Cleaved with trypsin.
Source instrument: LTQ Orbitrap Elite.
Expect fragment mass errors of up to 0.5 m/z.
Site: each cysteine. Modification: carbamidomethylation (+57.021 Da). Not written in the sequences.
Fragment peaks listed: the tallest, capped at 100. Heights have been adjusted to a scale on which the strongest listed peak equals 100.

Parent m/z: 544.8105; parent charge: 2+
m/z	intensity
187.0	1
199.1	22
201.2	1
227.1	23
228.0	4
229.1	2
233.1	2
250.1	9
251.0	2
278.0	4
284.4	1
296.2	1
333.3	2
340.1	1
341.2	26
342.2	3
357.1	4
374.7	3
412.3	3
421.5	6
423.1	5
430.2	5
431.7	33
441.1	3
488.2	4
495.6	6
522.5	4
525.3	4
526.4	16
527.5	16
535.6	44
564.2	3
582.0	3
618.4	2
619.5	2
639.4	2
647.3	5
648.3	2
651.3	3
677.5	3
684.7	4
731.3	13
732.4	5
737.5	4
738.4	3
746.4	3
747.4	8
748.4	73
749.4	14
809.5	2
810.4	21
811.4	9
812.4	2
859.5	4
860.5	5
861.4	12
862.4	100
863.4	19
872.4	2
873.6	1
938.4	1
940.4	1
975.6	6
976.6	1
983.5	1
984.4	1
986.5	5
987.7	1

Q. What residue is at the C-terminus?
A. Lysine, K.

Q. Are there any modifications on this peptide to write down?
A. Yes, it carries a SILAC label on K9.

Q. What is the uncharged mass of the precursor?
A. In daltons, 1087.606, from (m/z − 1.00728) × 2.

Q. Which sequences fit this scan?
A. ILNPEEIEK(+4) [near certain, 99%]

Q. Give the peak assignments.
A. 199.1 a2, 227.1 b2, 341.2 b3, 374.7 y6^2, 431.7 y7^2, 488.2 y8^2, 535.6 p-H2O^2, 651.3 y5, 731.3 y6-NH3, 732.4 y6-NH3+i, 748.4 y6, 749.4 y6+i, 862.4 y7, 863.4 y7+i, 938.4 b8, 975.6 y8, 976.6 y8+i

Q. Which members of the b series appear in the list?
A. b2, b3 and b8.

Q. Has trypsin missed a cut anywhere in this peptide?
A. None were missed.